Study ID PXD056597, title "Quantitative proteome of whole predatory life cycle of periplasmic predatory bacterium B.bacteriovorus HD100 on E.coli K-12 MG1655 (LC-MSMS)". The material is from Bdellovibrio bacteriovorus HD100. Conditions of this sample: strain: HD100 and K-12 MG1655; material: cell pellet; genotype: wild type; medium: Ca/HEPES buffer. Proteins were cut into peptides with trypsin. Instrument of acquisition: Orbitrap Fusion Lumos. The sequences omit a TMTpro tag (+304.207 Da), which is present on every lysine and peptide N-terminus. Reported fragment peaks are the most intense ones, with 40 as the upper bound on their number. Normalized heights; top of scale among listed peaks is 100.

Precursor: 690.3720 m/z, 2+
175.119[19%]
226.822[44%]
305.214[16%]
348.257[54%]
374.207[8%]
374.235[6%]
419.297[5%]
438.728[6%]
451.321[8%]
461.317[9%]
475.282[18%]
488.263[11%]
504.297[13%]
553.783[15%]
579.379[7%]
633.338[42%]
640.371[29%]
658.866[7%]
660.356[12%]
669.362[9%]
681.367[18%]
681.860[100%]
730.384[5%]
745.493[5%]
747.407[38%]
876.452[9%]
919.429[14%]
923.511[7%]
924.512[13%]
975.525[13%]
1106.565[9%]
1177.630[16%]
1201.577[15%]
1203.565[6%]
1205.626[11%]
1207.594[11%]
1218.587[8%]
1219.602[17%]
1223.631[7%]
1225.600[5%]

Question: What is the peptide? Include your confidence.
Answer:
1. RGNDEVMVR [0.99]

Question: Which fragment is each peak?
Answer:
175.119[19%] [y1]
226.822[44%] [n/a]
305.214[16%] [cleaved tag]
348.257[54%] [n/a]
374.207[8%] [b4++]
374.235[6%] [n/a]
419.297[5%] [n/a]
438.728[6%] [b5++]
451.321[8%] [n/a]
461.317[9%] [b1]
475.282[18%] [n/a]
488.263[11%] [b6++]
504.297[13%] [y4]
553.783[15%] [b7++]
579.379[7%] [n/a]
633.338[42%] [y5]
640.371[29%] [n/a]
658.866[7%] [n/a]
660.356[12%] [n/a]
669.362[9%] [n/a]
681.367[18%] [precursor-H2O++]
681.860[100%] [precursor-NH3++]
730.384[5%] [b4-NH3]
745.493[5%] [n/a]
747.407[38%] [b4]
876.452[9%] [b5]
919.429[14%] [y8]
923.511[7%] [n/a]
924.512[13%] [n/a]
975.525[13%] [b6]
1106.565[9%] [b7]
1177.630[16%] [a8]
1201.577[15%] [n/a]
1203.565[6%] [n/a]
1205.626[11%] [b8]
1207.594[11%] [n/a]
1218.587[8%] [n/a]
1219.602[17%] [n/a]
1223.631[7%] [n/a]
1225.600[5%] [n/a]

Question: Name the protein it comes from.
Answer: Aconitate hydratase (acnA, Q6MIH9), residues 713 to 721.

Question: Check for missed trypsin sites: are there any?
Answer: Yes, 1: after R1.

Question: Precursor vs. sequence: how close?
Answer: Taking 690.3729 as the calculated m/z, the error equals -1.2 ppm.

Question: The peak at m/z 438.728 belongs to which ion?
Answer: The peak at m/z 438.728 is the ion b5++, which here means the first 5 residues (RGNDE), charge 2+.